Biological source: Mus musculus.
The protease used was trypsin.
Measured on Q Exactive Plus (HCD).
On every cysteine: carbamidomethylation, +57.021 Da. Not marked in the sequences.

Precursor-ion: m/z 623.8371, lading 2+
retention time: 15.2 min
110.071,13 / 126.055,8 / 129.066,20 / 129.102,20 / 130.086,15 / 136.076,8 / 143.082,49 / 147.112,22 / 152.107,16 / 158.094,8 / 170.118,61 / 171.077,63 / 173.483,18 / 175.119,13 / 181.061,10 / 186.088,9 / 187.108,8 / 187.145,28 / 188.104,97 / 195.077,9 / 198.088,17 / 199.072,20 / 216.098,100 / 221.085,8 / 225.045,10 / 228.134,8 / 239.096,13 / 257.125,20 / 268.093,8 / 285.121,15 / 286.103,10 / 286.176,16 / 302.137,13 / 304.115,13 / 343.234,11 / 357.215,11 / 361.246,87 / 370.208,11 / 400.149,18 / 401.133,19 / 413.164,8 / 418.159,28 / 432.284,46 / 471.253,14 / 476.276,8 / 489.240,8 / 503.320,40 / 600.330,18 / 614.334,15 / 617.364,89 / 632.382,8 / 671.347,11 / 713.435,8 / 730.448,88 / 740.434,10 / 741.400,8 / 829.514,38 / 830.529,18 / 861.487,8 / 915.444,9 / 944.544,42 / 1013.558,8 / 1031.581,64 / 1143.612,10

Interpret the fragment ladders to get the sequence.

Precursor m/z 623.8371, charge 2+, neutral mass 1245.660 Da.

In the y series, reading runs from the C-terminus and begins at water plus a proton (19.018):
y1 147.112: +128.094 = K
y? 361.246: +214.134 = possibly L/I + T
y? 432.284: +71.038 = A
y? 503.320: +71.036 = A
y? 617.364: +114.044 = N
y? 730.448: +113.084 = L/I
y? 829.514: +99.066 = V
y? 944.544: +115.030 = D
y? 1031.581: +87.037 = S
Whole peptide (MH+) minus the last y ion: 215.09 = possibly N + T, or Q + S

With a proton (1.007) as the starting point, the b ladder from the N-terminus reads:
b2 216.098: +215.091 = possibly N + T, or Q + S
b4 418.159: +202.061 = possibly A + M, or D + S

Sequence with mass gaps: [215.091]SDVLNAA[214.134]K. Any L could be I.

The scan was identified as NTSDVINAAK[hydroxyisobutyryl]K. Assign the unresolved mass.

- NT: calculated 215.091, observed 215.091
- K[hydroxyisobutyryl]: calculated 214.132, observed 214.134
Calculated mass 1245.656 Da; observed 1245.660 Da.

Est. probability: 90%
Marked peaks:
- b2, 216.098
- a2, 188.104
- y5, 617.364
- y6, 730.448
- y2, 361.246
- y9, 1031.581
- internal AA, 143.082
- y3, 432.284
- y8, 944.544
- y4, 503.320
- y7, 829.514
- b4, 418.159
- y1, 147.112
- internal NAA, 257.125
- b2-NH3, 199.072
- y1-H2O, 129.102
- b4-NH3, 401.133
- b4-H2O, 400.149
- b2-H2O, 198.088
- internal AK[hydroxyisobutyryl], 286.176
- y1-NH3, 130.086
- b3-H2O, 285.121
- internal TSD, 304.115
- internal SDV, 302.137
- internal INAA, 370.208
- y2-H2O, 343.234
- y6-NH3^2, 357.215
- b3-NH3, 286.103
- internal NA, 186.088
- y9-H2O, 1013.558
- internal IN, 228.134
- internal NA-CO, 158.094